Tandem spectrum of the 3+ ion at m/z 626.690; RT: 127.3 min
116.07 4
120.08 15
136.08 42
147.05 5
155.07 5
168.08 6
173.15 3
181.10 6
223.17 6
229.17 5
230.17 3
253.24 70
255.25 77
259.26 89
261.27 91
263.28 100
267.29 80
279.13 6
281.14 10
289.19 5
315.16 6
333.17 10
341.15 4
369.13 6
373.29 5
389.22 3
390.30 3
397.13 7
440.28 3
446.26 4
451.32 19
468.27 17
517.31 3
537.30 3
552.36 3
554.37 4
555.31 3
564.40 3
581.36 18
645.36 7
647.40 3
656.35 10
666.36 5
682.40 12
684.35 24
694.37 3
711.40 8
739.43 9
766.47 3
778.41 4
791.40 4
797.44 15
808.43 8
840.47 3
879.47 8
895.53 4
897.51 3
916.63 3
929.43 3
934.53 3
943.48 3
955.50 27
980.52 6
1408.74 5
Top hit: [+304.2071]-YITGTDVLEMK[+304.2071] 99%
Elemental formula: C72[13C]14H142N14[15N]4O25S | Protein match: Transmembrane emp24 domain-containing protein 5 (Tmed5, G3HED4) | Location: 143-153 | Organism: Cricetulus griseus | Measured neutral mass: 1877.048 Da | Order not shown by the fragments: V7-L8, E9-M10
Annotated peaks:
136.08  Y immonium
440.28  a1
451.32  y1
468.27  b1
581.36  b2
682.40  b3
694.37  y3-NH3
711.40  y3
739.43  b4
840.47  b5
955.50  b6

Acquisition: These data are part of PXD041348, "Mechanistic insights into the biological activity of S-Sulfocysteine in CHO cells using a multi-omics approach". Biological source: Cricetulus griseus. Experimental condition: run type: fraction series; strain: CHO-K1 GS; material: cells; extract: tryptic peptides, high pH reversed-phase fraction; fraction: fraction 3. Cleavage enzyme: trypsin. The mass spectrometer used for acquisition was timsTOF Pro.